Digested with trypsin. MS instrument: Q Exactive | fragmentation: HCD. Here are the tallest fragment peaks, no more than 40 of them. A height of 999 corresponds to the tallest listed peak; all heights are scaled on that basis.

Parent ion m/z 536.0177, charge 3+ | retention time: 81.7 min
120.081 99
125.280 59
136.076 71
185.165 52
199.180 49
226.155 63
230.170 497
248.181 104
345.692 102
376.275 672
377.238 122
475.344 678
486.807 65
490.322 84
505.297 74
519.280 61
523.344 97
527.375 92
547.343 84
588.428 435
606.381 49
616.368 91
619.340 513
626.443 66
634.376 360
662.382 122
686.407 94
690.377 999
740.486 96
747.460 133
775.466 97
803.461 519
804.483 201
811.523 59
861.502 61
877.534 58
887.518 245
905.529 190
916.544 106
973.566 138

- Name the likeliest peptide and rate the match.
  - [TMT6plex]-FLGSLGTIIVK[TMT6plex]: 99%

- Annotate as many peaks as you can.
  120.081	imm. F
230.170	whole tag
376.275	y1
377.238	b1
475.344	y2
490.322	b2
547.343	b3
588.428	y3
606.381	a4
616.368	b4-H2O
634.376	b4
747.460	b5
804.483	b6
877.534	a7
887.518	b7-H2O
905.529	b7

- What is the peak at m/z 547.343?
  The peak at m/z 547.343 comes from b3, that is, the first 3 residues (FLG), charge 1+.

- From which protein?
  Myotubularin related protein 9 (mtmr9, A0A8C4ZB37), residues 62 to 72.

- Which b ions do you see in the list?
  b1, b2, b3, b4, b5, b6 and b7.

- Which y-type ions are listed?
  y1, y2 and y3.